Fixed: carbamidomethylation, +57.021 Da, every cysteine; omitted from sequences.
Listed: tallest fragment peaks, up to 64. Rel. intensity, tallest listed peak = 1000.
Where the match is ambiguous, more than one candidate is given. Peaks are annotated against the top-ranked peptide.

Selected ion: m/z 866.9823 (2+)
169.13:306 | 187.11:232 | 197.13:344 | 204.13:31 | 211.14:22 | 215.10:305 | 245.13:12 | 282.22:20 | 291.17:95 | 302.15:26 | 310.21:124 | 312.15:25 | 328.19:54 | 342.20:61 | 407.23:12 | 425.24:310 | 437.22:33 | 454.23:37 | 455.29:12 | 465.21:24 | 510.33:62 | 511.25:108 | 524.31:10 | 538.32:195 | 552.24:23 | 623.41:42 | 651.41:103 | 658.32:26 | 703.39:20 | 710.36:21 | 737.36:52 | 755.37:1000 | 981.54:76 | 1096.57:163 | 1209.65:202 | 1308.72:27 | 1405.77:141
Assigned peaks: no ion series assigned
Candidates, best first: none found

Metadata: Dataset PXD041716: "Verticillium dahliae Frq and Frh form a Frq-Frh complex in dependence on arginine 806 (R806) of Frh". The sample is from Verticillium dahliae JR2. The sample: strain: JR2; material: mycelium; medium: simulated xylem medium; time: 2 days; extract: GFP pull-down eluate. The proteins were cleaved with trypsin. The instrument was Q Exactive HF. Processing: isotope clusters collapsed and converted to charge 1; other peaks left as measured.